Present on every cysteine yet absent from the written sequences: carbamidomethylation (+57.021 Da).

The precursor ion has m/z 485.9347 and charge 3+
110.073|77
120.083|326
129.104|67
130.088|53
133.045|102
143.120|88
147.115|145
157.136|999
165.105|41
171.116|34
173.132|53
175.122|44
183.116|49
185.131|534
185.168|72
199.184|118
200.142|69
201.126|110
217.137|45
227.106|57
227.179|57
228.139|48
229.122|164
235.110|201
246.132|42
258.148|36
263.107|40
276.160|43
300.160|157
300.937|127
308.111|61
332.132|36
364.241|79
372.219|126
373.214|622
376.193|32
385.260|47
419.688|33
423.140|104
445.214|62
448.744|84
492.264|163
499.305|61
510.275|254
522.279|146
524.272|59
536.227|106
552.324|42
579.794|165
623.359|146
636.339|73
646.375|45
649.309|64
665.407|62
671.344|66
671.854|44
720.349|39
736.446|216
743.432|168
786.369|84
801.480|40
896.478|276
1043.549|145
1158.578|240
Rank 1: IAIDFCLIHPEK
Chance of being right: 99%
PTMs: only the fixed ones
Calculated mass: 1454.7592 Da
Error: +15.8 ppm
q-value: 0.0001
Order taken from the database: none
Peaks accounted for:
  110.073 Imm-H
  120.083 Imm-F
  129.104 y1-H2O
  130.088 y1-NH3
  133.045 Imm-C(cam)
  147.115 y1
  157.136 a2
  185.131 b2
  199.184 int(LI-CO)
  201.126 int(ID-CO)
  227.106 int(PE)
  227.179 int(LI)
  229.122 int(ID)
  235.110 int(DF-CO)
  258.148 y2-H2O
  263.107 int(DF)
  276.160 y2
  300.160 int(AID)
  308.111 int(FC)
  364.241 int(LIH)
  373.214 y3
  376.193 int(IDF)
  423.140 int(DFC)
  448.744 y7²⁺
  492.264 y4-H2O
  510.275 y4
  522.279 y8²⁺
  524.272 int(CLIH)
  536.227 int(IDFC)
  579.794 y9²⁺
  623.359 y5
  636.339 y10²⁺
  671.854 y11²⁺
  720.349 b6
  736.446 y6
  896.478 y7
  1043.549 y8
  1158.578 y9

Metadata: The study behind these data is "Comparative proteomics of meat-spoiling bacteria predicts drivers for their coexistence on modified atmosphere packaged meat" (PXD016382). Conditions of this sample: material: bacterial cells; medium: meat simulation medium; time: exponential growth phase. The peptides come from proteins digested with trypsin. Spectra were recorded on Q Exactive HF-X using HCD fragmentation.